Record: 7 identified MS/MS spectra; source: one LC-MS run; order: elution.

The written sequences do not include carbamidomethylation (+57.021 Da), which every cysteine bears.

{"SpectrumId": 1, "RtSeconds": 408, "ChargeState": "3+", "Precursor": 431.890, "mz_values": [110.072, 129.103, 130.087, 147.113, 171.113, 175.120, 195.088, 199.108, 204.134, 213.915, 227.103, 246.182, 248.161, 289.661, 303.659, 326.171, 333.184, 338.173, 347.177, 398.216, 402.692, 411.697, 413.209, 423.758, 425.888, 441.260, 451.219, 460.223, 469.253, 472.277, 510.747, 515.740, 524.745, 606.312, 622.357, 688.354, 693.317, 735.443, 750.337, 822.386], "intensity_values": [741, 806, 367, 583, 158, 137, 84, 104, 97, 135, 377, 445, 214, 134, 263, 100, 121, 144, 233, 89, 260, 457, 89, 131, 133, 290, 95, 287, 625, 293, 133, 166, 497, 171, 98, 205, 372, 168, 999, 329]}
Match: RKM(ox)SSSEPEVK
Assignment confidence: probable
Alternative assignments: n/a
PTMs: oxidation on M3 | From protein: N-acetyltransferase ESCO1 isoform X1 (esco1, A0A8M2BLF3) | Neutral mass: 1292.648 Da
Interpreted peaks: 129.10 is y1-H2O+, 130.09 is y1-NH3+, 147.11 is y1+, 199.11 is int. EP-CO, 227.10 is int. EP, 246.18 is y2+, 303.66 is b5++, 338.17 is b6-H2O++, 347.18 is b6++, 402.69 is b7-H2O++, 411.70 is b7++, 425.89 is prec-H2O+++, 451.22 is b8-H2O++, 460.22 is b8++, 472.28 is y4+, 515.74 is b9-H2O++, 524.75 is b9++, 606.31 is b5+, 688.35 is y6+, 822.39 is b7+

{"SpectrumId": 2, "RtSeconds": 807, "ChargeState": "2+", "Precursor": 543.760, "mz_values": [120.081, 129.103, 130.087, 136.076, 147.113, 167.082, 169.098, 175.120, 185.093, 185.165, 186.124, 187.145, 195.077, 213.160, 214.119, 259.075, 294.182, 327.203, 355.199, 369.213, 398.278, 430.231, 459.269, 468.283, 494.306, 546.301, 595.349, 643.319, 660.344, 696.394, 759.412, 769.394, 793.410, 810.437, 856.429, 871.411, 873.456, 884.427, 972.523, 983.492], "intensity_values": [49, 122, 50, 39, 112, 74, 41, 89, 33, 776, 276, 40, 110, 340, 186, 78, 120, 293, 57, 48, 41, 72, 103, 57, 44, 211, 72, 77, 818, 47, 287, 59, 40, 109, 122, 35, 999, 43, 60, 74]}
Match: EM(ox)NTTTVFK
Assignment confidence: probable
Alternative assignments: n/a
PTMs: oxidation on M2 | From protein: Sialidase 3 (Membrane sialidase), tandem duplicate 3 isoform X1 (neu3.3, A0AC58I963) | Neutral mass: 1085.505 Da
Interpreted peaks: 120.08 is immonium F, 129.10 is y1-H2O+, 130.09 is y1-NH3+, 147.11 is y1+, 259.08 is b2-H2O+, 294.18 is y2+, 595.35 is y5+, 696.39 is y6+, 793.41 is y7-NH3+, 810.44 is y7+

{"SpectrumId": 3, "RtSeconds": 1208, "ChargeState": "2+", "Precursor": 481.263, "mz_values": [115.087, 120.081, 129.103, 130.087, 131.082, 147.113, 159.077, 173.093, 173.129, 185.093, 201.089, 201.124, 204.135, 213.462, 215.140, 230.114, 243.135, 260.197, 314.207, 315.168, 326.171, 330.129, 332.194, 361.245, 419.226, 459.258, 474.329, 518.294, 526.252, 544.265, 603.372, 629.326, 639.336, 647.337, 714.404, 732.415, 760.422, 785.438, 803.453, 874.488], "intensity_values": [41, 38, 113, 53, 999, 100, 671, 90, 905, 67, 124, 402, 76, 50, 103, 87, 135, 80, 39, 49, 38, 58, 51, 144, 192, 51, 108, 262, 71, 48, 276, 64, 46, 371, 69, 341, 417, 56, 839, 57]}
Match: SAAEELTLK
Assignment confidence: secure
Alternative assignments: n/a
PTMs: none | From protein: Peroxisomal trans-2-enoyl-CoA reductase (pecr, Q567C7) | Neutral mass: 960.511 Da
Interpreted peaks: 129.10 is y1-H2O+, 130.09 is y1-NH3+, 131.08 is a2+, 147.11 is y1+, 159.08 is b2+, 173.09 is int. AE-CO, 201.09 is int. AE, 215.14 is int. LT, 230.11 is b3+, 243.14 is int. EL, 260.20 is y2+, 330.13 is int. AEE, 361.25 is y3+, 474.33 is y4+, 603.37 is y5+, 714.40 is y6-H2O+, 732.42 is y6+, 785.44 is y7-H2O+, 803.45 is y7+, 874.49 is y8+

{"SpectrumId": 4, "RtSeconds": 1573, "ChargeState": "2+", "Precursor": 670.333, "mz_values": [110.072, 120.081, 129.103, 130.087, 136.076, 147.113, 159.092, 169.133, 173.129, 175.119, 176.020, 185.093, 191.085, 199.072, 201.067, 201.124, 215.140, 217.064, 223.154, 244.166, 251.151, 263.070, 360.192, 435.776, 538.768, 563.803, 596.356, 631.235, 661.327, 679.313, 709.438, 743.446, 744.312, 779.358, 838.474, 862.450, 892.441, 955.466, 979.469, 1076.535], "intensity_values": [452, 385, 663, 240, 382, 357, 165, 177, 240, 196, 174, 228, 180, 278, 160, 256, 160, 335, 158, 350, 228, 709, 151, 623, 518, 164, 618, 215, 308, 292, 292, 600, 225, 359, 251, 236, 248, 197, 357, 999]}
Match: FCGHELPPNLR
Assignment confidence: probable
Alternative assignments: n/a
PTMs: only the fixed ones | From protein: Cubilin (cubn, A0A8M9PME6) | Neutral mass: 1338.651 Da
Interpreted peaks: 110.07 is immonium H, 120.08 is immonium F, 175.12 is y1+, 596.36 is y5+, 631.24 is b5+, 661.33 is prec-H2O++, 709.44 is y6+, 744.31 is b6+, 838.47 is y7+

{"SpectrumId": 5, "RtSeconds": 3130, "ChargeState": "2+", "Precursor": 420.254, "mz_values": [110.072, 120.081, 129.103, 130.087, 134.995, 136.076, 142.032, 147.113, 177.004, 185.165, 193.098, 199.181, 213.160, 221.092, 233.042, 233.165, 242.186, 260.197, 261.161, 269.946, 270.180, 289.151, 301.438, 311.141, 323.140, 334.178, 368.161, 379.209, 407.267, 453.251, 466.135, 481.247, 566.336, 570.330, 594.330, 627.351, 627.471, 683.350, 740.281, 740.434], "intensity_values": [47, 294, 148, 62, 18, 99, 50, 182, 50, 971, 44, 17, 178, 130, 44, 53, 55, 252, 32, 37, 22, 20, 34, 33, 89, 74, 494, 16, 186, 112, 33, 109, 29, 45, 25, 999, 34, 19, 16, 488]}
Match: VLGYFLK
Assignment confidence: secure
Alternative assignments: n/a
PTMs: none | Neutral mass: 838.493 Da
Interpreted peaks: 120.08 is immonium F, 129.10 is y1-H2O+, 130.09 is y1-NH3+, 136.08 is immonium Y, 147.11 is y1+, 185.17 is a2+, 193.10 is int. GY-CO, 213.16 is b2+, 221.09 is int. GY, 233.17 is int. FL-CO, 242.19 is a3+, 260.20 is y2+, 261.16 is int. FL, 270.18 is b3+, 311.14 is int. YF, 334.18 is int. LGY, 368.16 is int. GYF, 407.27 is y3+, 481.25 is int. LGYF, 570.33 is y4+, 627.35 is y5+, 740.43 is y6+

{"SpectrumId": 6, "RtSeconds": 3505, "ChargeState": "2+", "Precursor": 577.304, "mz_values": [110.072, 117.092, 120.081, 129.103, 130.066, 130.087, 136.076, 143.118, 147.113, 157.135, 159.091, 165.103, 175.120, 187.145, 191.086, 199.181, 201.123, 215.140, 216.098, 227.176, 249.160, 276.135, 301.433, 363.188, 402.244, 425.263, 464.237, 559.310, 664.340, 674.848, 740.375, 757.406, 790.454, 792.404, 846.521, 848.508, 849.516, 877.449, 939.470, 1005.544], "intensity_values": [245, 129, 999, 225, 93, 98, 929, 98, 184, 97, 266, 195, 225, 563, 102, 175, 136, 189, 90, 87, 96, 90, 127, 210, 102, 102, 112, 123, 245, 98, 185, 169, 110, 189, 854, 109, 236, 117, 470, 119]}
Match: TIFQFDVQR
Assignment confidence: secure
Alternative assignments: n/a
PTMs: none | Neutral mass: 1152.593 Da
Interpreted peaks: 120.08 is immonium F, 175.12 is y1+, 187.15 is a2+, 215.14 is b2+, 402.24 is y3+, 664.34 is y5+, 792.40 is y6+, 939.47 is y7+

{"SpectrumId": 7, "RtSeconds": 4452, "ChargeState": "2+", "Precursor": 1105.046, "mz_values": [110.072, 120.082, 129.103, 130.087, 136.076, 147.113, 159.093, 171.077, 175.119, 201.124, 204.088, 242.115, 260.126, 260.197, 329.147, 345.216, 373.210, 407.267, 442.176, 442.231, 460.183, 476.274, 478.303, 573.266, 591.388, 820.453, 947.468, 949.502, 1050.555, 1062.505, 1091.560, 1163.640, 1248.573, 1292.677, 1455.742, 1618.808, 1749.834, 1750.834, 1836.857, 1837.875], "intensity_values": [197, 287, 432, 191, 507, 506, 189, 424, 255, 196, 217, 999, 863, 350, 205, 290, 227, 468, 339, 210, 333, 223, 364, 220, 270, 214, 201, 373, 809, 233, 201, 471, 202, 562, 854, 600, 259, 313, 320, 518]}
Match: STAISMYYELTENDLAFIK
Assignment confidence: secure
Alternative assignments: n/a
PTMs: none | From protein: Elongation factor 2b (eef2b, Q6P3J5) | Neutral mass: 2208.077 Da
Interpreted peaks: 120.08 is immonium F, 129.10 is y1-H2O+, 130.09 is y1-NH3+, 136.08 is immonium Y, 147.11 is y1+, 171.08 is b2-H2O+, 201.12 is int. IS, 242.12 is b3-H2O+, 260.13 is b3+, 260.20 is y2+, 345.22 is a4+, 373.21 is b4+, 407.27 is y3+, 442.23 is b5-H2O+, 478.30 is y4+, 573.27 is b6-H2O+, 591.39 is y5+, 820.45 is y7+, 949.50 is y8+, 1050.56 is y9+, 1163.64 is y10+, 1292.68 is y11+, 1455.74 is y12+, 1618.81 is y13+, 1749.83 is y14+, 1750.83 is y14+ M+1, 1836.86 is y15+, 1837.88 is y15+ M+1

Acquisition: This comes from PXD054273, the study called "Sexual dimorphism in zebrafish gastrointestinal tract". Organism of origin: Danio rerio. Recorded for this sample: material: gastrointestinal tract. Digestion: trypsin. Acquired on Q Exactive HF with HCD.